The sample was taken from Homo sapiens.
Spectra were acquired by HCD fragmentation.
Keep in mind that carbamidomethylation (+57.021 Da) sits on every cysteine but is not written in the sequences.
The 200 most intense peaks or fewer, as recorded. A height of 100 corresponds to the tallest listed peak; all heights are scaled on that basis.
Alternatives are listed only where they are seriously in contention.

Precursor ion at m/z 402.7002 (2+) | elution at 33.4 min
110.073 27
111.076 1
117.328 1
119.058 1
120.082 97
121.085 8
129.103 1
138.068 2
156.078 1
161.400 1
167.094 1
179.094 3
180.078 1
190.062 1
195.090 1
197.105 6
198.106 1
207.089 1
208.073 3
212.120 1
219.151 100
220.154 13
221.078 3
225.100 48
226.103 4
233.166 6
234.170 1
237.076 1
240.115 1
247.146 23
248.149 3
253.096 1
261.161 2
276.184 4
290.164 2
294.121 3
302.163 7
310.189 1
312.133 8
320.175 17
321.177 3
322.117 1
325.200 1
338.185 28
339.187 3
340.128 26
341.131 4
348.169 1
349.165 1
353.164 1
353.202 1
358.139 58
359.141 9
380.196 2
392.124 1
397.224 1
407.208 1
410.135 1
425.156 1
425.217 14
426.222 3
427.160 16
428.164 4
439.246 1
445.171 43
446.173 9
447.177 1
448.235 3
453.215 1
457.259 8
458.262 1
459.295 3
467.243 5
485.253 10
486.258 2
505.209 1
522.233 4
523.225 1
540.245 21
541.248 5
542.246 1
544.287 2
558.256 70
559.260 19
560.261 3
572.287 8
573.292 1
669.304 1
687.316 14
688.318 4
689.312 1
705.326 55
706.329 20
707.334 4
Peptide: VFLSHSD [0.99]
Mods: none
Calculated mass: 803.3814 Da
Error: +5.6 ppm
Bond coverage: 5 of 6
Taxon: Homo sapiens
Precursor neutral mass: 803.386 Da
What each peak is:
  221.078 y2+
  358.139 y3+
  445.171 y4+
  558.256 y5+
  705.326 y6+
  353.164 y6++
  247.146 b2+
  340.128 y3-H2O+
  427.160 y4-H2O+
  540.245 y5-H2O+
  687.316 y6-H2O+
  219.151 a2+
  197.105 internal-SH-CO
  207.089 internal-SH-H2O
  225.100 internal-SH
  233.166 internal-FL-CO
  261.161 internal-FL
  294.121 internal-SHS-H2O
  312.133 internal-SHS
  320.175 internal-LSH-H2O
  338.185 internal-LSH
  425.217 internal-LSHS
  485.253 internal-FLSH
  110.073 Imm-H
  120.082 Imm-F
  111.076 Imm-H isotope
  121.085 Imm-F isotope
  220.154 a2+ isotope
  226.103 internal-SH isotope
  234.170 internal-FL-CO isotope
  248.149 b2+ isotope
  321.177 internal-LSH-H2O isotope
  339.187 internal-LSH isotope
  341.131 y3-H2O+ isotope
  359.141 y3+ isotope
  426.222 internal-LSHS isotope
  428.164 y4-H2O+ isotope
  446.173 y4+ isotope
  447.177 y4+ 2nd isotope
  486.258 internal-FLSH isotope
  541.248 y5-H2O+ isotope
  559.260 y5+ isotope
  560.261 y5+ 2nd isotope
  688.318 y6-H2O+ isotope
  706.329 y6+ isotope
  707.334 y6+ 2nd isotope